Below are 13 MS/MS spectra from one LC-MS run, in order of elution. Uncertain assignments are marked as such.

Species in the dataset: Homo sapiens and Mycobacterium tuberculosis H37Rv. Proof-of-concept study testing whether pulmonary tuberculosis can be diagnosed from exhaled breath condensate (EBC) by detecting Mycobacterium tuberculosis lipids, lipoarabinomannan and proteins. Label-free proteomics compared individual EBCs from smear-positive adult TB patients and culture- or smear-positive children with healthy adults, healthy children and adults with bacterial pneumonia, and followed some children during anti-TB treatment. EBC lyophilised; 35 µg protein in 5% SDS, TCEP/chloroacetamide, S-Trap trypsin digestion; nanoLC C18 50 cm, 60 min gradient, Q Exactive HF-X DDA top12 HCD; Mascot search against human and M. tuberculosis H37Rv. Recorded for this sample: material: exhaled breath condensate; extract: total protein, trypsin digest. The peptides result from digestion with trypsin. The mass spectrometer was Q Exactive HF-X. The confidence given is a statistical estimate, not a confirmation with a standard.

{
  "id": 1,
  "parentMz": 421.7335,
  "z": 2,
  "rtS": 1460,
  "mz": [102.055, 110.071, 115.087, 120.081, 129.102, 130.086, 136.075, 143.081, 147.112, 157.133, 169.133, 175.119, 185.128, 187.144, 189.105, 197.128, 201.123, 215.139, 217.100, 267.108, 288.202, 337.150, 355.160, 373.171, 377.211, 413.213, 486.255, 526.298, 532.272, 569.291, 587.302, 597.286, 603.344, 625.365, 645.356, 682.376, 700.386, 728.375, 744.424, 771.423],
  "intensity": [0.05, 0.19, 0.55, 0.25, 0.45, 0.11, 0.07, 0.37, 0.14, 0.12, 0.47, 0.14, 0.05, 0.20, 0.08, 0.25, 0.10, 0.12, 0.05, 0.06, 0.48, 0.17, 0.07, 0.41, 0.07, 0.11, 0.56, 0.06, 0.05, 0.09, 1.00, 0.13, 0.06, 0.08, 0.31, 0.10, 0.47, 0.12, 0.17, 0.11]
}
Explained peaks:
ion	m/z
y1	147.112
y3	373.171
y4	486.255
y5	587.302
y6	700.386
y7	771.423
b2	143.081
y1-H2O	129.102
y1-NH3	130.086
y3-H2O	355.160
y5-H2O	569.291
y6-H2O	682.376
y7-H2O²⁺	377.211
a2	115.087
AL-CO internal	157.133
AL internal	185.128
LT-CO internal	187.144
LT-H2O internal	197.128
LT internal	215.139
imm E	102.055
Best match: AALTID(-18.01)EK (favoured); or AALTIDE(-18.01)K (outside chance)

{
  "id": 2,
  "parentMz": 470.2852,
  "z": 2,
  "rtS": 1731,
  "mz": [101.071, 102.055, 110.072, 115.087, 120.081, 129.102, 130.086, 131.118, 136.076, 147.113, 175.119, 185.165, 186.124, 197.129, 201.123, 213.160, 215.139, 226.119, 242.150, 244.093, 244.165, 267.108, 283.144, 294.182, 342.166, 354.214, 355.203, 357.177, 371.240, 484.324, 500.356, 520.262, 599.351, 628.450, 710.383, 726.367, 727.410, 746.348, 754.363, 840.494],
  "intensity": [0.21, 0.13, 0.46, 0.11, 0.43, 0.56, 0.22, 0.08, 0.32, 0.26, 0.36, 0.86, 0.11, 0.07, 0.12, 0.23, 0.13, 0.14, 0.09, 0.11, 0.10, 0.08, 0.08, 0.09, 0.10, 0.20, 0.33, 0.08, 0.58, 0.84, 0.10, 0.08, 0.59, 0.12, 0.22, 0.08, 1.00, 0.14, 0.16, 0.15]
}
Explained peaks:
ion	m/z
y1	175.119
y3	371.240
y4	484.324
y5	599.351
y6	727.410
y7	840.494
b2	213.160
y3-NH3	354.214
y6-NH3	710.383
y6-H2O²⁺	355.203
a2	185.165
PV internal	197.129
LQ internal	242.150
QD internal	244.093
LQD internal	357.177
imm Q	101.071
Best match: VLQDIPVR (secure)

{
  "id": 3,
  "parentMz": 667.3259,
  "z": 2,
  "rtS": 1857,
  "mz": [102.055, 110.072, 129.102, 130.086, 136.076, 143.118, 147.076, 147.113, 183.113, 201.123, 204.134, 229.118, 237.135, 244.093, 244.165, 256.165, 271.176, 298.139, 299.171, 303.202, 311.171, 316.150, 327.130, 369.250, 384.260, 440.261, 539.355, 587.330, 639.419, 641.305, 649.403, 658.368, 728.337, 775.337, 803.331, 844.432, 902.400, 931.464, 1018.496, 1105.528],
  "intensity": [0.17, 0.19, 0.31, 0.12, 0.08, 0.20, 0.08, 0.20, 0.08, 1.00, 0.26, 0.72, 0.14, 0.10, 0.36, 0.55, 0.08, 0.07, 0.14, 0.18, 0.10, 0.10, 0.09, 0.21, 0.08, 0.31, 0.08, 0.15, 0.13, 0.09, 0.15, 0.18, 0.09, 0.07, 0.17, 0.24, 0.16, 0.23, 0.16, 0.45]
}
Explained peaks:
ion	m/z
y1	147.113
y2	204.134
y3	303.202
y4	440.261
y5	587.330
y6	658.368
y8	844.432
y9	931.464
y10	1018.496
y11	1105.528
b2	229.118
b3	316.150
y1-H2O	129.102
y1-NH3	130.086
b3-H2O	298.139
a2	201.123
HV internal	237.135
imm E	102.055
imm H	110.072
Best match: VESSSGEAFHVGK (secure)

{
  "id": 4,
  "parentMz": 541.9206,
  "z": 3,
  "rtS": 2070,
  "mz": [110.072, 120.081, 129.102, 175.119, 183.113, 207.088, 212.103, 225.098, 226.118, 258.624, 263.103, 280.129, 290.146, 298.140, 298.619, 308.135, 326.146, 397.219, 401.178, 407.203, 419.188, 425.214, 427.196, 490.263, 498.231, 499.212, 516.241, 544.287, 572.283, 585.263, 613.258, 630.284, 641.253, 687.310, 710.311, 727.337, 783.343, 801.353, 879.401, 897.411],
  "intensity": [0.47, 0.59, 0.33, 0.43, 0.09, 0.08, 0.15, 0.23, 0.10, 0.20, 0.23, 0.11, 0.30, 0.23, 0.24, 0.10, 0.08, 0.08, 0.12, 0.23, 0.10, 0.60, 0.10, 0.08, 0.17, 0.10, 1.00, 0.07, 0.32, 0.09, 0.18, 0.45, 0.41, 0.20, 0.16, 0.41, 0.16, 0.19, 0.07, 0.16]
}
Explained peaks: no ion series assigned
Best match: not identified

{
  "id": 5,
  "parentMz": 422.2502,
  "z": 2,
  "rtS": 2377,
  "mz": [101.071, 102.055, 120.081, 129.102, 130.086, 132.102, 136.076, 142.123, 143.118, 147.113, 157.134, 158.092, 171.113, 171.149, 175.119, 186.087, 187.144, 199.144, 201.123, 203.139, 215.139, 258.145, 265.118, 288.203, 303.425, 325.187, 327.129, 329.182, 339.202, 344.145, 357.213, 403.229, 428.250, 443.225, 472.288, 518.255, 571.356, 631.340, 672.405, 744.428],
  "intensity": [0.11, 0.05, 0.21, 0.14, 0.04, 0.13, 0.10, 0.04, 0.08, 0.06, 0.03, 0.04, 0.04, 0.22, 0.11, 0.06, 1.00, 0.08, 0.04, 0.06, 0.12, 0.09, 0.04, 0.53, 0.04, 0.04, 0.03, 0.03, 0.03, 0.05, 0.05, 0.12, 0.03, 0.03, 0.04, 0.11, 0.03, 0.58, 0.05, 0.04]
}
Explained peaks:
ion	m/z
y1	132.102
y2	203.139
y8	744.428
b2	199.144
b4	357.213
b4-H2O	339.202
a2	171.149
Best match: VVTGVANAL (probable)

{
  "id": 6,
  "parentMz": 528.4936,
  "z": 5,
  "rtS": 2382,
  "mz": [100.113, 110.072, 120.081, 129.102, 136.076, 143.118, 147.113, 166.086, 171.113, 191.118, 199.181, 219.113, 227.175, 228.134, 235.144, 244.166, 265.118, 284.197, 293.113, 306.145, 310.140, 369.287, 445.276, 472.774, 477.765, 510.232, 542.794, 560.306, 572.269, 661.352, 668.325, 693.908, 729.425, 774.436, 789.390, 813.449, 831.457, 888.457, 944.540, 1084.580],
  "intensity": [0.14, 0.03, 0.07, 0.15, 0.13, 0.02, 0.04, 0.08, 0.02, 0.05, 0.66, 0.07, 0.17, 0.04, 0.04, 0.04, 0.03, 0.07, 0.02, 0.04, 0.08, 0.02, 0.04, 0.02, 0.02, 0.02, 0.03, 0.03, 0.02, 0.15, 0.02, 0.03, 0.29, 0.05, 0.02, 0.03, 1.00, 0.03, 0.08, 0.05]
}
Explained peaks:
ion	m/z
y1	147.113
y7	789.390
y8	888.457
y10	1084.580
y10²⁺	542.794
b3	228.134
b24³⁺	831.457
y1-H2O	129.102
imm H	110.072
imm F	120.081
imm Y	136.076
Best match: GGLVYEAGLKPNNLKPVVAEFHGTK (uncertain)

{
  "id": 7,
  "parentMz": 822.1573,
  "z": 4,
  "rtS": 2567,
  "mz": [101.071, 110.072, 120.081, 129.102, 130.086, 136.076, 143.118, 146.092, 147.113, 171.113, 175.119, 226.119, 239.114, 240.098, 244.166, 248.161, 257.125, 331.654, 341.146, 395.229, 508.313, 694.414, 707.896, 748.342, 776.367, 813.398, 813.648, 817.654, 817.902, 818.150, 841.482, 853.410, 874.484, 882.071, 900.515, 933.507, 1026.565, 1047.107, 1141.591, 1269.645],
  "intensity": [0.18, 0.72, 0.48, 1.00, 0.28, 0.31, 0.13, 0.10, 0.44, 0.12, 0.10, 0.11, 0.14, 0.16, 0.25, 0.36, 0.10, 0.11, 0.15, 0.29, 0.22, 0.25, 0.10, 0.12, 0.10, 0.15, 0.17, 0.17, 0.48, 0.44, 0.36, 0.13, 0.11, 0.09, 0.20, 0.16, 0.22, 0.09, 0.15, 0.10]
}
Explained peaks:
ion	m/z
y1	147.113
y2	248.161
y3	395.229
y4	508.313
y6	694.414
y7	841.482
y9	1026.565
y10	1141.591
y11	1269.645
b2	257.125
y1-H2O	129.102
y1-NH3	130.086
b2-H2O	239.114
b2-NH3	240.098
b3-NH3	341.146
b7-NH3	776.367
a1	101.071
p-H2O⁴⁺	817.654
p-NH3⁴⁺	817.902
AV-CO internal	143.118
AV internal	171.113
imm H	110.072
imm F	120.081
p-NH3⁴⁺ iso1	818.150
Best match: QQTQHAVEGDC(+57.02)DIHVLK(+57.02)QDGQFSVLFTK (outside chance); or QQTQHAVEGDC(+57.02)DIH(+57.02)VLKQDGQFSVLFTK (outside chance)

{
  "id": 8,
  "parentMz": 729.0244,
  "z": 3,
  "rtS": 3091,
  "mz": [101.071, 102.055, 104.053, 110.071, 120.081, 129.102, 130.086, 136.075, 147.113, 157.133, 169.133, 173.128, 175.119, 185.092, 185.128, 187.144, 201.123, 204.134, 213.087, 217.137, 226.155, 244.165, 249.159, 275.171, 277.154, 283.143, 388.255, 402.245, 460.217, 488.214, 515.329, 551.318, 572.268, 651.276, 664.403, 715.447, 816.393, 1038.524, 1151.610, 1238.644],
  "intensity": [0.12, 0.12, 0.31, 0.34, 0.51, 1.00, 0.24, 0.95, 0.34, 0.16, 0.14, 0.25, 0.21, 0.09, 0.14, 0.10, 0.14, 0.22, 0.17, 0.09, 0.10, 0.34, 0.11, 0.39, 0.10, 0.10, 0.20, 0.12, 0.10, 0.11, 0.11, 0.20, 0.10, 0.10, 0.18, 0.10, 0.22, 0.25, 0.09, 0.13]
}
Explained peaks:
ion	m/z
y1	147.113
y2	204.134
y3	275.171
y4	388.255
y5	551.318
y6	664.403
y10	1038.524
y11	1151.610
y12	1238.644
b8	816.393
y1-H2O	129.102
y1-NH3	130.086
a2	217.137
IA-CO internal	157.133
SL-CO internal	173.128
IA internal	185.128
SL internal	201.123
YL-CO internal	249.159
YL internal	277.154
imm E	102.055
imm M	104.053
imm Y	136.075
Best match: IMKGEADAMSLD(-18.01)GGYLYIAGK (probable)

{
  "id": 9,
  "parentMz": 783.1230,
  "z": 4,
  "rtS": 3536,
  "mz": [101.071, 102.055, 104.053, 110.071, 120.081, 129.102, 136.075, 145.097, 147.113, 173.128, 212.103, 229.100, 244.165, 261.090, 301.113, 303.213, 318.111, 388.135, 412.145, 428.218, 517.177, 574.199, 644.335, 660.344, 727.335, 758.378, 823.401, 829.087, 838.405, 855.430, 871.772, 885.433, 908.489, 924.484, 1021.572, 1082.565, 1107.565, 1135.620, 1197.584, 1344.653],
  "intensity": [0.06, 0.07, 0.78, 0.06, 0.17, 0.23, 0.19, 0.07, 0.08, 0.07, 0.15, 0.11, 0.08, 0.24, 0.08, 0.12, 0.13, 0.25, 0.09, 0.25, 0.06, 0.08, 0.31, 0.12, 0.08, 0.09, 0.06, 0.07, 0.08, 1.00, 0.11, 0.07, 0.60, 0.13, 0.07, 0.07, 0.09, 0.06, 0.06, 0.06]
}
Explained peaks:
ion	m/z
y1	147.113
y2	303.213
y5	644.335
y6	758.378
y7	855.430
y7²⁺	428.218
y9	1082.565
y10	1197.584
y11	1344.653
y19²⁺	1107.565
y22³⁺	829.087
y24³⁺	871.772
b3	388.135
b4	517.177
b5	574.199
y1-H2O	129.102
y7-NH3	838.405
a2	229.100
PN internal	212.103
ME internal	261.090
GAGD internal	301.113
MEG internal	318.111
imm E	102.055
imm M	104.053
imm H	110.071
imm F	120.081
Best match: C(+39.99)LMEGAGDVAFVKHSTVFDNLPNPEDRK (uncertain)

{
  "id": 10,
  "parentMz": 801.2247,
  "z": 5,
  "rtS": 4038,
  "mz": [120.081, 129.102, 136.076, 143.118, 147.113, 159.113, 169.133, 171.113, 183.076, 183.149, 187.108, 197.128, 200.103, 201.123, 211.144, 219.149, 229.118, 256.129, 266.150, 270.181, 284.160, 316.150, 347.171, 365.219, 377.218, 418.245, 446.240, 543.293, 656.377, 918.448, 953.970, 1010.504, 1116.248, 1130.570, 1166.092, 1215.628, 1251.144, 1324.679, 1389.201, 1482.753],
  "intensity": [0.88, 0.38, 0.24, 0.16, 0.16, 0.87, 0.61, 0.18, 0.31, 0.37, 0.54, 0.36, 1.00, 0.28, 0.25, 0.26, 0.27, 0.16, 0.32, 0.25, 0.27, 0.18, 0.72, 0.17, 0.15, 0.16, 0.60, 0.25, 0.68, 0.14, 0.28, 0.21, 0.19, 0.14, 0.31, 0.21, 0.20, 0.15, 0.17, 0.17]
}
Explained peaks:
ion	m/z
y1	147.113
y28²⁺	1482.753
y32³⁺	1116.248
b2	200.103
b3	347.171
b4	446.240
b5	543.293
b6	656.377
y1-H2O	129.102
b2-NH3	183.076
a4	418.245
PVS-H2O internal	266.150
PVS internal	284.160
SVE internal	316.150
imm F	120.081
Best match: AQFVPLPVSVSVEFAVAATDCIAKEVVDPTKCNLLAEK (uncertain)

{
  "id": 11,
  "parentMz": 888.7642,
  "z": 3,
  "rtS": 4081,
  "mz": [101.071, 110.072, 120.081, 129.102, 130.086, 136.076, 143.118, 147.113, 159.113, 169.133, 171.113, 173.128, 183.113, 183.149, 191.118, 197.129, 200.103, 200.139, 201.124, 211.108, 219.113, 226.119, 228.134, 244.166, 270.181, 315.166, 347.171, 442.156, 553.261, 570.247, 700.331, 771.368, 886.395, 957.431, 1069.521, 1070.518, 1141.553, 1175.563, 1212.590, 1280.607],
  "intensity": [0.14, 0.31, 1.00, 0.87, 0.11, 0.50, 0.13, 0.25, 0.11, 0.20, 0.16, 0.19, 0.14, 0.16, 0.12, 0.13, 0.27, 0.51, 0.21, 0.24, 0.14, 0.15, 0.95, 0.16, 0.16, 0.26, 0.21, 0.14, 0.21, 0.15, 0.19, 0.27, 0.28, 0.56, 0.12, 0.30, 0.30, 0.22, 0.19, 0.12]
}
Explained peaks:
ion	m/z
y1	147.113
y5	553.261
y6	700.331
y7	771.368
y8	886.395
y9	957.431
y10	1070.518
y11	1141.553
y12	1212.590
y22²⁺	1069.521
y24²⁺	1175.563
b2	228.134
b3	315.166
y1-H2O	129.102
y1-NH3	130.086
b2-NH3	211.108
a2	200.139
LS-CO internal	173.128
LS-H2O internal	183.113
AF-CO internal	191.118
LS internal	201.124
AF internal	219.113
PN(+0.98)GGD internal	442.156
imm F	120.081
Best match: NLSPN(+0.98)GGDKPTGELAAAIADAFGSFDK (probable)

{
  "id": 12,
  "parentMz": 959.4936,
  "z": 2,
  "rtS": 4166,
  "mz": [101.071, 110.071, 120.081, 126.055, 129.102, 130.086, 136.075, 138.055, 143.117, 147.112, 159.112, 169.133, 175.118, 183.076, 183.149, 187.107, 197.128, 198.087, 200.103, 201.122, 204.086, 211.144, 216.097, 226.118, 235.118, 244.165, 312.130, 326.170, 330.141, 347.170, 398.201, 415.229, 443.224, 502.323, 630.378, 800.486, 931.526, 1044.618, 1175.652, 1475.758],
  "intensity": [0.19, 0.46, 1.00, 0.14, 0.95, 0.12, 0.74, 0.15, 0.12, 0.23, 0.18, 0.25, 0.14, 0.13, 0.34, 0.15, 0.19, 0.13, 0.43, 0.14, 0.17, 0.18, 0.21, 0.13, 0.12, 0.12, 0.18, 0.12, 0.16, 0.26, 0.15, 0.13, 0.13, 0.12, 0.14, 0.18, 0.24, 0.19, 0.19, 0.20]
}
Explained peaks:
ion	m/z
y1	147.112
y4	502.323
y5	630.378
y7	800.486
y8	931.526
y9	1044.618
y10	1175.652
y13	1475.758
b3	216.097
b4	330.141
b5	443.224
y1-H2O	129.102
y1-NH3	130.086
b3-H2O	198.087
b4-H2O	312.130
a5	415.229
imm Q	101.071
Best match: GGTNINDAMLMAVQLLEK (secure)

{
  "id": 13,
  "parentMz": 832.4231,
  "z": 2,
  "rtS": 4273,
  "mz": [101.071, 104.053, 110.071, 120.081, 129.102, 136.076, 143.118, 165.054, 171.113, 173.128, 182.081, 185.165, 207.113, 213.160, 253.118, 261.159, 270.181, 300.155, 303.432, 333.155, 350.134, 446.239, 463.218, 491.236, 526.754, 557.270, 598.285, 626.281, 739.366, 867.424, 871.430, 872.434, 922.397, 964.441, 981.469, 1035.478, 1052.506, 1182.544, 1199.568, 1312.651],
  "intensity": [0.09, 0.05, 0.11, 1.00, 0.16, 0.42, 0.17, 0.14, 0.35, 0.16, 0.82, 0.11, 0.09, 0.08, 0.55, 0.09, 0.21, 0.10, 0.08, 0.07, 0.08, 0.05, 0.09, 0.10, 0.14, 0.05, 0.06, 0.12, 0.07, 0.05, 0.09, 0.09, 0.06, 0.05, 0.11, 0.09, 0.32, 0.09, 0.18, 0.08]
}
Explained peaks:
ion	m/z
y1	182.081
y2	253.118
b2	171.113
b3	300.155
b4	463.218
b5	626.281
b6	739.366
b7	867.424
b8	981.469
b9	1052.506
b10	1199.568
b11	1312.651
b8-NH3	964.441
b9-NH3	1035.478
b10-NH3	1182.544
a2	143.118
a5	598.285
LV-CO internal	185.165
LV internal	213.160
FL internal	261.159
NAF internal	333.155
GEY internal	350.134
NAFL internal	446.239
imm Q	101.071
imm F	120.081
imm Y	136.076
Best match: LGEYYLQNAFLVAY (secure)